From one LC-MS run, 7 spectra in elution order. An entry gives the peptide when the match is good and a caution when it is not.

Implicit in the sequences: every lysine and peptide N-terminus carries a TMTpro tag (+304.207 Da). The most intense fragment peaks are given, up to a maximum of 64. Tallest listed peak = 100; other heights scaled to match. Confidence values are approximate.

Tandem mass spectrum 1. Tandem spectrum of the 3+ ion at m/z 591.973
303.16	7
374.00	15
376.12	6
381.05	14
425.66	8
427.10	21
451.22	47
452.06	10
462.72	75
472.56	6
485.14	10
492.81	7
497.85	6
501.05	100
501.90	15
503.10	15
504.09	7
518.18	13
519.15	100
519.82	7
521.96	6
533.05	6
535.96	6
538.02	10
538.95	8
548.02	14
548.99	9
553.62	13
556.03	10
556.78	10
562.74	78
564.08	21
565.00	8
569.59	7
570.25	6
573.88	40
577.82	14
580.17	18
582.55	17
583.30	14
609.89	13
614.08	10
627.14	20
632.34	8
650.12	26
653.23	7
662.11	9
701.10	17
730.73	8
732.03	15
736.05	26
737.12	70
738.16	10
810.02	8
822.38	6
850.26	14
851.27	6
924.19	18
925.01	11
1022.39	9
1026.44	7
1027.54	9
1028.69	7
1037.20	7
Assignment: YAAADGAISFEAQR
P(correct): 0.99
PTMs: only the fixed ones
Ion assignments:
303.16	7	unknown
374.00	15	y3
376.12	6	unknown
381.05	14	unknown
425.66	8	y7^2
427.10	21	unknown
451.22	47	unknown
452.06	10	unknown
462.72	75	b7^2
472.56	6	unknown
485.14	10	unknown
492.81	7	unknown
497.85	6	unknown
501.05	100	unknown
501.90	15	unknown
503.10	15	y4
504.09	7	y4+i
518.18	13	unknown
519.15	100	b8^2
519.82	7	unknown
521.96	6	unknown
533.05	6	unknown
535.96	6	unknown
538.02	10	unknown
538.95	8	unknown
548.02	14	unknown
548.99	9	unknown
553.62	13	b9-18^2
556.03	10	unknown
556.78	10	unknown
562.74	78	b9^2
564.08	21	unknown
565.00	8	unknown
569.59	7	unknown
570.25	6	unknown
573.88	40	unknown
577.82	14	unknown
580.17	18	unknown
582.55	17	y11^2
583.30	14	unknown
609.89	13	unknown
614.08	10	unknown
627.14	20	b10-18^2
632.34	8	unknown
650.12	26	y5
653.23	7	a4
662.11	9	unknown
701.10	17	unknown
730.73	8	unknown
732.03	15	unknown
736.05	26	unknown
737.12	70	y6
738.16	10	y6+i
810.02	8	unknown
822.38	6	unknown
850.26	14	y7
851.27	6	y7+i
924.19	18	b7
925.01	11	b7+i
1022.39	9	unknown
1026.44	7	unknown
1027.54	9	unknown
1028.69	7	unknown
1037.20	7	unknown

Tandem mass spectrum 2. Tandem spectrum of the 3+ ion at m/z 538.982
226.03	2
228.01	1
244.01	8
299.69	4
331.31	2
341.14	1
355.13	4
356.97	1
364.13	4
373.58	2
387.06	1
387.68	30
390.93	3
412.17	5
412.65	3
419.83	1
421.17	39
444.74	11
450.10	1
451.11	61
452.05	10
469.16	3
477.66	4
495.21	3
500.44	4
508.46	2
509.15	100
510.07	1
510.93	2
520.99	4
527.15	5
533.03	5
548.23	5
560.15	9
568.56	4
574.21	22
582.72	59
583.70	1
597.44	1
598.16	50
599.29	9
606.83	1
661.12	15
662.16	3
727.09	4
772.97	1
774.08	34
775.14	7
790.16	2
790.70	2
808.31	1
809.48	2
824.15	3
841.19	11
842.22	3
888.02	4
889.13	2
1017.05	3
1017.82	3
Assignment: N[Deamidated]QLINEFK
P(correct): 0.80
Runners-up: NQ[Deamidated]LINEFK (prob. 0.15)
The doubt is over which residue is modified.
Ion assignments under the best match:
226.03	2	unknown
228.01	1	unknown
244.01	8	unknown
299.69	4	y2^2
331.31	2	unknown
341.14	1	unknown
355.13	4	unknown
356.97	1	unknown
364.13	4	y3^2
373.58	2	unknown
387.06	1	unknown
387.68	30	b4^2
390.93	3	unknown
412.17	5	unknown
412.65	3	unknown
419.83	1	unknown
421.17	39	y4^2
444.74	11	b5^2
450.10	1	unknown
451.11	61	y1
452.05	10	y1+i
469.16	3	unknown
477.66	4	y5^2
495.21	3	unknown
500.44	4	unknown
508.46	2	unknown
509.15	100	b6^2
510.07	1	unknown
510.93	2	unknown
520.99	4	unknown
527.15	5	unknown
533.03	5	unknown
548.23	5	b2
560.15	9	unknown
568.56	4	unknown
574.21	22	b7-18^2 or b7-17^2
582.72	59	b7^2
583.70	1	unknown
597.44	1	unknown
598.16	50	y2
599.29	9	y2+i
606.83	1	unknown
661.12	15	b3
662.16	3	b3+i
727.09	4	y3
772.97	1	unknown
774.08	34	b4
775.14	7	b4+i
790.16	2	unknown
790.70	2	unknown
808.31	1	unknown
809.48	2	unknown
824.15	3	unknown
841.19	11	y4
842.22	3	y4+i
888.02	4	unknown
889.13	2	unknown
1017.05	3	unknown
1017.82	3	unknown

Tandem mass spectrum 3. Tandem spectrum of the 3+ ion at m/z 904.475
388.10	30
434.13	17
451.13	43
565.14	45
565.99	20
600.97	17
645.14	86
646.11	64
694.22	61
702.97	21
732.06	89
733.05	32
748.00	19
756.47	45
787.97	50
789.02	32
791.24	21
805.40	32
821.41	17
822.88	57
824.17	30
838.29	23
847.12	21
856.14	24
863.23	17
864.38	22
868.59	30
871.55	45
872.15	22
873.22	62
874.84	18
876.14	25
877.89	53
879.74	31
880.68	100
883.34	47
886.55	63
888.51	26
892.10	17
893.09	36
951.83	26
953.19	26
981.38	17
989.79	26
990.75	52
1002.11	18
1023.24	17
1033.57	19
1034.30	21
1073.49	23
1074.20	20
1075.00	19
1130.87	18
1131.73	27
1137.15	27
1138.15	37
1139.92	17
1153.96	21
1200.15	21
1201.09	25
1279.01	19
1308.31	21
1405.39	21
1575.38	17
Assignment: QLVSPAGN[Deamidated]QGFGLNAEEENK
P(correct): 0.50
Runners-up: QLVSPAGNQ[Deamidated]GFGLNAEEENK (prob. 0.20); Q[Deamidated]LVSPAGNQGFGLNAEEENK (prob. 0.15)
The doubt is over which residue is modified.
Ion assignments under the best match:
388.10	30	unknown
434.13	17	y1-17
451.13	43	y1
565.14	45	y2
565.99	20	y2+i
600.97	17	unknown
645.14	86	b3
646.11	64	unknown
694.22	61	y3
702.97	21	b11^2
732.06	89	unknown
733.05	32	unknown
748.00	19	unknown
756.47	45	y11^2
787.97	50	b13^2
789.02	32	unknown
791.24	21	unknown
805.40	32	unknown
821.41	17	unknown
822.88	57	unknown
824.17	30	unknown
838.29	23	unknown
847.12	21	unknown
856.14	24	unknown
863.23	17	unknown
864.38	22	unknown
868.59	30	unknown
871.55	45	b15-18^2
872.15	22	unknown
873.22	62	unknown
874.84	18	unknown
876.14	25	unknown
877.89	53	y13^2
879.74	31	unknown
880.68	100	b15^2
883.34	47	b6-17
886.55	63	unknown
888.51	26	unknown
892.10	17	unknown
893.09	36	unknown
951.83	26	unknown
953.19	26	unknown
981.38	17	y16-18^2
989.79	26	unknown
990.75	52	y16^2
1002.11	18	unknown
1023.24	17	y6
1033.57	19	unknown
1034.30	21	y17^2
1073.49	23	unknown
1074.20	20	unknown
1075.00	19	unknown
1130.87	18	b19^2 or y19-18^2
1131.73	27	unknown
1137.15	27	unknown
1138.15	37	unknown
1139.92	17	y19^2
1153.96	21	unknown
1200.15	21	unknown
1201.09	25	unknown
1279.01	19	unknown
1308.31	21	unknown
1405.39	21	unknown
1575.38	17	unknown

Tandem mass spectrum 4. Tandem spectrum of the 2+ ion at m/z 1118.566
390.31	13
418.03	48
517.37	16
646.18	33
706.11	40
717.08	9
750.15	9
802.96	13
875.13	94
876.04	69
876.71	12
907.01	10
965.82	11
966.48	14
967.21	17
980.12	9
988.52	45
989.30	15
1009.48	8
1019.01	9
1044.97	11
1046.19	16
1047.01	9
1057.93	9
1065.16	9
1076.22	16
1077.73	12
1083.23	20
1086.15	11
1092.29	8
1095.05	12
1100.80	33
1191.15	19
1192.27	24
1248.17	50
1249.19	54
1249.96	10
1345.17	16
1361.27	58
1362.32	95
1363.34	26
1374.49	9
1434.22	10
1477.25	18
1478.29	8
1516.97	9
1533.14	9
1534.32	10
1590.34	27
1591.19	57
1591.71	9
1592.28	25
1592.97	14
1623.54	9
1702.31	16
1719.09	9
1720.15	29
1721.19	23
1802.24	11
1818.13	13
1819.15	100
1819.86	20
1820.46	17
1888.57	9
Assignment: IVEGGDIGPQYSGYFSSR
P(correct): 0.65
Ion assignments:
390.31	13	unknown
418.03	48	b1
517.37	16	b2
646.18	33	b3
706.11	40	unknown
717.08	9	unknown
750.15	9	unknown
802.96	13	y7
875.13	94	b6
876.04	69	unknown
876.71	12	unknown
907.01	10	unknown
965.82	11	unknown
966.48	14	unknown
967.21	17	unknown
980.12	9	unknown
988.52	45	b7
989.30	15	unknown
1009.48	8	unknown
1019.01	9	unknown
1044.97	11	unknown
1046.19	16	unknown
1047.01	9	unknown
1057.93	9	unknown
1065.16	9	unknown
1076.22	16	y9-18
1077.73	12	unknown
1083.23	20	unknown
1086.15	11	unknown
1092.29	8	unknown
1095.05	12	unknown
1100.80	33	unknown
1191.15	19	y10
1192.27	24	unknown
1248.17	50	y11
1249.19	54	unknown
1249.96	10	unknown
1345.17	16	unknown
1361.27	58	y12
1362.32	95	unknown
1363.34	26	unknown
1374.49	9	unknown
1434.22	10	unknown
1477.25	18	unknown
1478.29	8	unknown
1516.97	9	unknown
1533.14	9	unknown
1534.32	10	unknown
1590.34	27	y15
1591.19	57	unknown
1591.71	9	unknown
1592.28	25	unknown
1592.97	14	unknown
1623.54	9	unknown
1702.31	16	unknown
1719.09	9	unknown
1720.15	29	unknown
1721.19	23	unknown
1802.24	11	unknown
1818.13	13	unknown
1819.15	100	unknown
1819.86	20	unknown
1820.46	17	unknown
1888.57	9	unknown

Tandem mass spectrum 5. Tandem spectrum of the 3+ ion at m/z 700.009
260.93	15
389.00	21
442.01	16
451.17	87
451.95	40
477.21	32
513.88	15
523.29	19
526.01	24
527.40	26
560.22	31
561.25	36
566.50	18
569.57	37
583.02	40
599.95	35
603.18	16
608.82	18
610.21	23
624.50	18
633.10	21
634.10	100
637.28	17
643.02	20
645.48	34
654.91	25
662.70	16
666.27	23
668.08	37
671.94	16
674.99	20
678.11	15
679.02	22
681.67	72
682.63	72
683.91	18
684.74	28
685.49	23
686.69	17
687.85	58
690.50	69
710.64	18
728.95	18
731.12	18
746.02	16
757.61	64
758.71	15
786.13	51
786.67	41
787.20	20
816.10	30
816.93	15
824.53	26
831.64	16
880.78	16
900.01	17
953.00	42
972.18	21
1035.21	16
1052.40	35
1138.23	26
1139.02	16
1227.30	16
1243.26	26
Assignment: IDSFDAVSDM[Oxidation]IGSTYR via the M+1 peak
P(correct): 0.55
Ion assignments:
260.93	15	unknown
389.00	21	unknown
442.01	16	unknown
451.17	87	unknown
451.95	40	unknown
477.21	32	unknown
513.88	15	unknown
523.29	19	y9^2
526.01	24	y4
527.40	26	unknown
560.22	31	unknown
561.25	36	b8-18^2
566.50	18	unknown
569.57	37	unknown
583.02	40	y5
599.95	35	unknown
603.18	16	unknown
608.82	18	unknown
610.21	23	unknown
624.50	18	unknown
633.10	21	unknown
634.10	100	unknown
637.28	17	unknown
643.02	20	unknown
645.48	34	unknown
654.91	25	unknown
662.70	16	unknown
666.27	23	unknown
668.08	37	unknown
671.94	16	unknown
674.99	20	unknown
678.11	15	y6-18
679.02	22	unknown
681.67	72	unknown
682.63	72	unknown
683.91	18	unknown
684.74	28	unknown
685.49	23	unknown
686.69	17	unknown
687.85	58	unknown
690.50	69	unknown
710.64	18	unknown
728.95	18	unknown
731.12	18	unknown
746.02	16	unknown
757.61	64	b11^2
758.71	15	unknown
786.13	51	b12^2
786.67	41	unknown
787.20	20	unknown
816.10	30	unknown
816.93	15	unknown
824.53	26	unknown
831.64	16	unknown
880.78	16	b14^2
900.01	17	unknown
953.00	42	b15-18^2 or b6
972.18	21	unknown
1035.21	16	unknown
1052.40	35	b7
1138.23	26	unknown
1139.02	16	unknown
1227.30	16	unknown
1243.26	26	unknown

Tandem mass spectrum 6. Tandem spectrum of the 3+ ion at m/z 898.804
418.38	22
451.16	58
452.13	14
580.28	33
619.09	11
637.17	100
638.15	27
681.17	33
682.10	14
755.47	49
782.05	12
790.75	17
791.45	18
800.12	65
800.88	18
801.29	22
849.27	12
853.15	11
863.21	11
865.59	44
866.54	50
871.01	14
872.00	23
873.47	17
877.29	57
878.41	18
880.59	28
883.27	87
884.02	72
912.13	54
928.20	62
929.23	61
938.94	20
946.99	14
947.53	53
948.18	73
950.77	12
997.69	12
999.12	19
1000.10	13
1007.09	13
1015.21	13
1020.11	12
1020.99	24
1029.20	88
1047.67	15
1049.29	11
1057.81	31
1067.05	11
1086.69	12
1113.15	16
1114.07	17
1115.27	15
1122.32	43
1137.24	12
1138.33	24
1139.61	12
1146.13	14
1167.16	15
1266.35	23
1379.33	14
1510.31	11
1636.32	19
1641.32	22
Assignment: YNVPVFIENEANAGAYGEK via the M+1 peak
P(correct): 0.85
PTMs: only the fixed ones
Ion assignments:
418.38	22	unknown
451.16	58	y1
452.13	14	y1+i
580.28	33	y2
619.09	11	y3-18
637.17	100	y3
638.15	27	y3+i
681.17	33	b3
682.10	14	b3+i
755.47	49	b10^2
782.05	12	unknown
790.75	17	b11^2
791.45	18	unknown
800.12	65	y4
800.88	18	unknown
801.29	22	unknown
849.27	12	unknown
853.15	11	unknown
863.21	11	unknown
865.59	44	unknown
866.54	50	unknown
871.01	14	unknown
872.00	23	unknown
873.47	17	unknown
877.29	57	b5
878.41	18	b5+i
880.59	28	unknown
883.27	87	b13^2
884.02	72	unknown
912.13	54	b14^2
928.20	62	y6
929.23	61	unknown
938.94	20	unknown
946.99	14	unknown
947.53	53	b15^2
948.18	73	unknown
950.77	12	unknown
997.69	12	unknown
999.12	19	y7
1000.10	13	y7+i
1007.09	13	y16^2
1015.21	13	unknown
1020.11	12	b16-18^2
1020.99	24	unknown
1029.20	88	b16^2
1047.67	15	unknown
1049.29	11	unknown
1057.81	31	b17^2
1067.05	11	unknown
1086.69	12	unknown
1113.15	16	unknown
1114.07	17	unknown
1115.27	15	unknown
1122.32	43	b18^2
1137.24	12	unknown
1138.33	24	unknown
1139.61	12	unknown
1146.13	14	unknown
1167.16	15	unknown
1266.35	23	b8
1379.33	14	unknown
1510.31	11	unknown
1636.32	19	unknown
1641.32	22	unknown

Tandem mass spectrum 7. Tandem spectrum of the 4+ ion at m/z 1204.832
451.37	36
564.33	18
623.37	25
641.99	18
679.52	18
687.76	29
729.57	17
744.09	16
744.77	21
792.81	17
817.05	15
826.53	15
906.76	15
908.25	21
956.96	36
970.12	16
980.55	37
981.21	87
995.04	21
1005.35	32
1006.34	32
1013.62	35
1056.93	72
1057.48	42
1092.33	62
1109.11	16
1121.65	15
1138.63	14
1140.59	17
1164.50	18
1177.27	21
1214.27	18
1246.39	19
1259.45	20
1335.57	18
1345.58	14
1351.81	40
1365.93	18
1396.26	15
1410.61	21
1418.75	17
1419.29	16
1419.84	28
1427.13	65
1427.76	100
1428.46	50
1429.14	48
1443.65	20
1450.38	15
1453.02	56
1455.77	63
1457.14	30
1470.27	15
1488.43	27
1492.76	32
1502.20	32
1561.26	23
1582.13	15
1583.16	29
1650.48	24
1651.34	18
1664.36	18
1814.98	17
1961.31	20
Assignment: QSISGPGNTVELYYM[Oxidation]PSDEELASNPNAAAESTFTENDIK via the M+2 peak
P(correct): 0.65
Runners-up: QSISGPGNTVELYYM[Oxidation]PSDEELASNPNAAAESTFTEN[Deamidated]DIK via the M+1 peak (prob. 0.10); QSISGPGNTVELYYM[Oxidation]PSDEELASNPN[Deamidated]AAAESTFTENDIK via the M+1 peak (prob. 0.05)
Deamidation and a 13C precursor both add about 1 Da.
Ion assignments under the best match:
451.37	36	y1
564.33	18	y2
623.37	25	b10^2
641.99	18	unknown
679.52	18	y3
687.76	29	unknown
729.57	17	unknown
744.09	16	unknown
744.77	21	unknown
792.81	17	unknown
817.05	15	unknown
826.53	15	unknown
906.76	15	unknown
908.25	21	y14^2
956.96	36	y15^2
970.12	16	unknown
980.55	37	unknown
981.21	87	b15^2
995.04	21	unknown
1005.35	32	unknown
1006.34	32	unknown
1013.62	35	y16^2
1056.93	72	y17^2
1057.48	42	unknown
1092.33	62	unknown
1109.11	16	unknown
1121.65	15	unknown
1138.63	14	unknown
1140.59	17	unknown
1164.50	18	unknown
1177.27	21	unknown
1214.27	18	unknown
1246.39	19	unknown
1259.45	20	b20^2
1335.57	18	y22^2
1345.58	14	unknown
1351.81	40	b22^2
1365.93	18	unknown
1396.26	15	unknown
1410.61	21	unknown
1418.75	17	y24-18^2
1419.29	16	unknown
1419.84	28	unknown
1427.13	65	unknown
1427.76	100	y24^2
1428.46	50	unknown
1429.14	48	unknown
1443.65	20	unknown
1450.38	15	unknown
1453.02	56	unknown
1455.77	63	unknown
1457.14	30	unknown
1470.27	15	unknown
1488.43	27	unknown
1492.76	32	unknown
1502.20	32	unknown
1561.26	23	unknown
1582.13	15	unknown
1583.16	29	y26^2
1650.48	24	unknown
1651.34	18	unknown
1664.36	18	y27^2 or b29^2
1814.98	17	y14
1961.31	20	unknown

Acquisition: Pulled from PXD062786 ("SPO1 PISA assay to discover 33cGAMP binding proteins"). The sample under study is from Bacillus phage SPO1. Conditions of this sample: material: phage-infected cell lysate; extract: soluble protein after heat treatment (PISA); multiplexed conditions: buffer control, 3′3′-cGAMP 200 µM, 3′3′-cGG 200 µM; heat gradient 48–58 °C. Proteolysis was carried out with trypsin. The peptide ions were fragmented by CID; the mass spectrometer was Orbitrap Eclipse. The fragment scans are low resolution (about ±0.5 m/z).